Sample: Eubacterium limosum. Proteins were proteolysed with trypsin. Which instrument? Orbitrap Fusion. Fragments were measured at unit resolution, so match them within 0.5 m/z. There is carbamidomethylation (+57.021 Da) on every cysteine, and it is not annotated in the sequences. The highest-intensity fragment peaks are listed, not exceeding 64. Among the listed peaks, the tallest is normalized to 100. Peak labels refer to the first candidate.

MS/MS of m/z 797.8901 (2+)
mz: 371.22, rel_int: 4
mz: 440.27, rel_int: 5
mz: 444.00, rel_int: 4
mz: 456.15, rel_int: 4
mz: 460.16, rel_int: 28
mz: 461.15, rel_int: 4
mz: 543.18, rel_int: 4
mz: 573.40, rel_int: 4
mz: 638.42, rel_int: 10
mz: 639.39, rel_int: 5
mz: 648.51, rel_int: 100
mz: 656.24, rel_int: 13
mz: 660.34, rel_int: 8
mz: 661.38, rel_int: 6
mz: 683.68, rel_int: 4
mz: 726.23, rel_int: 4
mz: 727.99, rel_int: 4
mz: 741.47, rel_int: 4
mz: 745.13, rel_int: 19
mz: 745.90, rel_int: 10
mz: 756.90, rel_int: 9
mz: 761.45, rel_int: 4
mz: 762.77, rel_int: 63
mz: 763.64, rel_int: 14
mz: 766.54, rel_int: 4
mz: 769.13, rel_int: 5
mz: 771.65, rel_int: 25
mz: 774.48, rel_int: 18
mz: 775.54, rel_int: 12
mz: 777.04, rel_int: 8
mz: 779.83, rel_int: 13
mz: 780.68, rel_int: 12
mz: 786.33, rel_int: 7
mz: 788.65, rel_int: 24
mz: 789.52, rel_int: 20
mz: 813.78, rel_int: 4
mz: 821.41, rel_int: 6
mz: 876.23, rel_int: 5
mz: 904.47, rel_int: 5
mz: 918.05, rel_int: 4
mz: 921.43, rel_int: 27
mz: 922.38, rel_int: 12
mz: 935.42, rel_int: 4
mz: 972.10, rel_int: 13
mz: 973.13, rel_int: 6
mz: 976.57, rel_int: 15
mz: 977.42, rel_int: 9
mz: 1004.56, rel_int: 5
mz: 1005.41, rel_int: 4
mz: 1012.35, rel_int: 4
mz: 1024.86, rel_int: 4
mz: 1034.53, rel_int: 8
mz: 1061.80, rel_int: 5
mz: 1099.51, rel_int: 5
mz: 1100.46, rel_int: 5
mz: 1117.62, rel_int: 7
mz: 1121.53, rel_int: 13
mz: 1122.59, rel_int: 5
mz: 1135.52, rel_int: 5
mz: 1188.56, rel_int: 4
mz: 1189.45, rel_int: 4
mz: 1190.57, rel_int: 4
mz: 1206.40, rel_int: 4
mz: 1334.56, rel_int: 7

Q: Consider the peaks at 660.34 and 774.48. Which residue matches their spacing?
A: Difference 114.14, in line with asparagine (N) (residue mass 114.04).

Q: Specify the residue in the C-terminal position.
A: K (lysine).

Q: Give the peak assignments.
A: 371.22 -> y3-H2O | 456.15 -> b4-H2O | 460.16 -> y4 | 461.15 -> y4 13C | 543.18 -> b5-H2O | 573.40 -> y5 | 656.24 -> b6-H2O | 660.34 -> y6 | 774.48 -> y7 | 775.54 -> y7 13C | 788.65 -> prec-H2O(2+) | 821.41 -> b7 | 904.47 -> y8-NH3 | 921.43 -> y8 | 922.38 -> y8 13C | 935.42 -> b8 | 1034.53 -> y9 | 1117.62 -> b10-H2O | 1121.53 -> y10 | 1122.59 -> y10 13C | 1135.52 -> b10 | 1188.56 -> b11-H2O | 1206.40 -> b11 | 1334.56 -> b12

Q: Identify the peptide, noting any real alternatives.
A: {"ETNESIFNSIAQNK": "99%"}